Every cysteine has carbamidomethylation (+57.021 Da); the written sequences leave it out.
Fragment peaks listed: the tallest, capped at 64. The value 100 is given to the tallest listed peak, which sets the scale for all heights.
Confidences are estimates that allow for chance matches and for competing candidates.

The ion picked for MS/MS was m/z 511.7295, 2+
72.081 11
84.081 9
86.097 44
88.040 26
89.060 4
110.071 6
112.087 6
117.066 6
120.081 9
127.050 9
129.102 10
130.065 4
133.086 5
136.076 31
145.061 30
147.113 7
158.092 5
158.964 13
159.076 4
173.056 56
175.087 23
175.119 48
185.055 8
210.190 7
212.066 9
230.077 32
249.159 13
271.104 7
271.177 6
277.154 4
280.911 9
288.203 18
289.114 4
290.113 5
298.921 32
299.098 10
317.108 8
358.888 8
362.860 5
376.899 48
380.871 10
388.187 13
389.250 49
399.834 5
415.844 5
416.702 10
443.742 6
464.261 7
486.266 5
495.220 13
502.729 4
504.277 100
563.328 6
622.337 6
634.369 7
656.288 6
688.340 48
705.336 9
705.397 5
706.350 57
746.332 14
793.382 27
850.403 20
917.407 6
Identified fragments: y(1) = 175.119, y(2) = 288.203, y(3) = 389.250, y(4) = 504.277, y(5) = 706.350, y(6) = 793.382, y(7) = 850.403, b(2) = 173.056, b(3) = 230.077, b(4) = 317.108, y(1)-NH3 = 158.092, y(2)-NH3 = 271.177, y(4)-H2O = 486.266, y(5)-H2O = 688.340, y(6)-H2O++ = 388.187, y(7)-H2O++ = 416.702, b(3)-H2O = 212.066, b(4)-H2O = 299.098, a(1) = 88.040, a(2) = 145.061, a(4) = 289.114, precursor-H2O++ = 502.729, internal SW[Oxidation] = 290.113, immonium L/I = 86.097, immonium R-NH3 = 112.087
Best hit: DGGSW[Oxidation]DTLR
How sure: high
Could also be: -
Molecular formula: C42H63N13O17 | Bond coverage: 7 of 8 | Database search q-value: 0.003 | Source protein: Putative signal peptidase I (NVIE_017480, A0A060HR70) | Location: 60-68 | Organism: Nitrososphaera viennensis

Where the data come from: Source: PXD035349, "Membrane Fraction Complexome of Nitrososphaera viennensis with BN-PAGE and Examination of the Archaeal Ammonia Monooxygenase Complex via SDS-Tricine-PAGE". Species sampled: Nitrososphaera viennensis EN76. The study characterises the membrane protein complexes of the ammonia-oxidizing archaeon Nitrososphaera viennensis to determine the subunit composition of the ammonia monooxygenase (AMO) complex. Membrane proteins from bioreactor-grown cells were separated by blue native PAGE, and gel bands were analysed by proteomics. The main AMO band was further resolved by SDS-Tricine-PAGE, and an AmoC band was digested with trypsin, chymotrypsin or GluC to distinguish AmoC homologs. Experimental condition: strain: EN76; material: membrane fraction; medium: freshwater medium with ammonium chloride and pyruvate; setting: continuous bioreactor culture; extract: n-dodecyl-beta-D-maltoside solubilised membrane proteins, gel bands. The peptides result from digestion with trypsin. MS used: Q Exactive HF. Where isotope peaks gave a fragment's charge, it was converted to its singly charged m/z.